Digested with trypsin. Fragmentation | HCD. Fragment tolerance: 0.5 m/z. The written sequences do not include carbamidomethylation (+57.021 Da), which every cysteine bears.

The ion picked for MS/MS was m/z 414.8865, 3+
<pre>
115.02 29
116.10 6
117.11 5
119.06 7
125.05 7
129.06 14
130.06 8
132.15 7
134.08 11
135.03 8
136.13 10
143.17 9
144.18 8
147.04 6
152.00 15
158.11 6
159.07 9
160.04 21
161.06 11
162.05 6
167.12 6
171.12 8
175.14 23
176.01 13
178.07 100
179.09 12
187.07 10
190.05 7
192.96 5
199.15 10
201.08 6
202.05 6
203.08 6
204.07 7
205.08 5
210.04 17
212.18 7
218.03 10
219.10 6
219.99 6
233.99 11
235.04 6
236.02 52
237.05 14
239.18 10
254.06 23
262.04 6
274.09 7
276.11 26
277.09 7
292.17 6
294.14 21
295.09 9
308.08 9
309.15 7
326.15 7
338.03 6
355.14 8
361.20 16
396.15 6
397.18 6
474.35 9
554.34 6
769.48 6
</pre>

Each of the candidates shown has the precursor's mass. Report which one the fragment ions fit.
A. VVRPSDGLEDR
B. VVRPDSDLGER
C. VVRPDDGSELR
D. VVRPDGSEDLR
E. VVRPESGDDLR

Candidate B. b and y ions matched to peaks: 7 for A, 9 for B, 6 for C, 7 for D and 7 for E.

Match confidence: 99%
Fragment annotation: b3++ at 178.07, y1 at 175.14, y3 at 361.20, b2 at 199.15, y4 at 474.35, a2 at 171.12, b3 at 355.14, y7++ at 396.15, y1-NH3 at 158.11, b7 at 769.48